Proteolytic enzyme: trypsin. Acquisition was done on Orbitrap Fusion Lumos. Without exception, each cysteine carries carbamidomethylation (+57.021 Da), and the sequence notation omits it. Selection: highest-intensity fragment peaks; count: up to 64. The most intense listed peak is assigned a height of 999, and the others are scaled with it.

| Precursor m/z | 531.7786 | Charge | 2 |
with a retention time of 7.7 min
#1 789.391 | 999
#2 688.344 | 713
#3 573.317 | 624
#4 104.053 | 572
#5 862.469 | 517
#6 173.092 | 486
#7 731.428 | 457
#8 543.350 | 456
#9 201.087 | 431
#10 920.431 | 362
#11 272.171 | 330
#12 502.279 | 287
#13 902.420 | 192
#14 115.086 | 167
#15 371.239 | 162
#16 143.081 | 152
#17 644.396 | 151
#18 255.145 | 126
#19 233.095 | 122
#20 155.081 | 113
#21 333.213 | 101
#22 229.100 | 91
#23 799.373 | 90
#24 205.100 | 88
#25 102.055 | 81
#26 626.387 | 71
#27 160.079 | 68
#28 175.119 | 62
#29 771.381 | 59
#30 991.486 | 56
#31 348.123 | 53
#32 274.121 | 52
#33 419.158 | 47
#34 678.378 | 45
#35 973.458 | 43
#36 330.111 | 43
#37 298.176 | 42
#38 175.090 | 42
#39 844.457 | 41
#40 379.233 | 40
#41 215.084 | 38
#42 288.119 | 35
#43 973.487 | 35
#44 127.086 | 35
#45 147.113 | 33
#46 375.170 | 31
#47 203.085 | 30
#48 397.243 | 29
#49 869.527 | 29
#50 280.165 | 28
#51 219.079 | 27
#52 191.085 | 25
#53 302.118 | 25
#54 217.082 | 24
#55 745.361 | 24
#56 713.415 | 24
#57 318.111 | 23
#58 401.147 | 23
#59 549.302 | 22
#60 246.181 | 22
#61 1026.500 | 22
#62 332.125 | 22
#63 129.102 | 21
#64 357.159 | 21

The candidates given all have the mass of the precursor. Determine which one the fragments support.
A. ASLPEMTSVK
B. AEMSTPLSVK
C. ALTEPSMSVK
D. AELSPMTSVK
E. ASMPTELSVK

Answer: B
b and y ions that find a matching peak: 3 for A, 10 for B, 3 for C, 5 for D and 3 for E.

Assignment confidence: high
What each peak is:
imm(E)	102.06
imm(M)	104.05
y1-H2O	129.10
y1	147.11
a2	173.09
b2	201.09
y2	246.18
internal PLS-H2O	280.17
internal PLS	298.18
internal EMS-H2O	330.11
b3	332.13
y3	333.21
internal EMS	348.12
internal PLSV	397.24
b4-H2O	401.15
b4	419.16
y5	543.35
y6-H2O	626.39
y6	644.40
y7-H2O	713.42
y7	731.43
y8-H2O	844.46
y8	862.47